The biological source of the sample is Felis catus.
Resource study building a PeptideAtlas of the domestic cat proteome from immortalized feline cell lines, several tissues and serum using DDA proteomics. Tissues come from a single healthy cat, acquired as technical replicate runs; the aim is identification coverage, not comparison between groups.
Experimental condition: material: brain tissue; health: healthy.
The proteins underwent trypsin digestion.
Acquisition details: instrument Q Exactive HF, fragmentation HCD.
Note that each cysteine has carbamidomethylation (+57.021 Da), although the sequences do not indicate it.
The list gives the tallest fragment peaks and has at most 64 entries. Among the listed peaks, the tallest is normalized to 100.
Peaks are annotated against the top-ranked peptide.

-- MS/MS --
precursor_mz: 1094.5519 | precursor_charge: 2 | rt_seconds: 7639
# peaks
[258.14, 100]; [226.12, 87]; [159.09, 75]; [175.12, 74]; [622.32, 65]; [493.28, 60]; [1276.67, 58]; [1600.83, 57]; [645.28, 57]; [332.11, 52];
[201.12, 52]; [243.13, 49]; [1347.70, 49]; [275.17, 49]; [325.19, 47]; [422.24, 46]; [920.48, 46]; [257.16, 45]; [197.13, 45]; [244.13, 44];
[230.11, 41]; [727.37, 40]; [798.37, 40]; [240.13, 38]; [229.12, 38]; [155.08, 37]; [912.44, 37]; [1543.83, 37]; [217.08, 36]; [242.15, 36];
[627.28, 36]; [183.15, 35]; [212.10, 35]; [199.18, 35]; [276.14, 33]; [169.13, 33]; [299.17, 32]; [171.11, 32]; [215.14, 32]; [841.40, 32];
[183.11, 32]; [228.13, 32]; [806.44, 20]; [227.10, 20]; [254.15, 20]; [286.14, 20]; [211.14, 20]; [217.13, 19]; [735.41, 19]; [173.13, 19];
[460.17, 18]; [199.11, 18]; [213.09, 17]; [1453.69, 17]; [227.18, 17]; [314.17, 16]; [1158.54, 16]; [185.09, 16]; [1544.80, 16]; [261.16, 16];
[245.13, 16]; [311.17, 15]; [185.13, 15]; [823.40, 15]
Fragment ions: 275.17 y2+, 422.24 y3+, 493.28 y4+, 622.32 y5+, 735.41 y6+, 806.44 y7+, 920.48 y8+, 1276.67 y11+, 1347.70 y12+, 1543.83 y14+, 1600.83 y15+, 230.11 b3+, 460.17 b5+, 645.28 b7+, 841.40 b9+, 912.44 b10+, 1453.69 b15+, 727.37 b15++, 257.16 y2-H2O+, 258.14 y2-NH3+, 212.10 b3-H2O+, 627.28 b7-H2O+, 823.40 b9-H2O+, 155.08 int. GP, 169.13 int. PV-CO, 171.11 int. VA, 185.13 int. AL, 197.13 int. PV, 215.14 int. LE-CO, 217.08 int. TD, 228.13 int. LN, 243.13 int. LE, 244.13 int. DK, 254.15 int. GPV, 276.14 int. FQ, 299.17 int. LNA, 325.19 int. GPVA, 332.11 int. TDD, 159.09 imm(W)
Best match: GATDDKGPVAGWLNALEAFQK
Conf.: very strong, 99%
Modifications: none; Precursor mass error: -3.1 ppm; Intensity explained: 69%; Bond coverage: 13 of 20; Protein match: Cytosolic non-specific dipeptidase (CNDP2, A0ABI7X4T6); Location: 129-149; Organism: Felis catus; Neutral mass: 2187.089 Da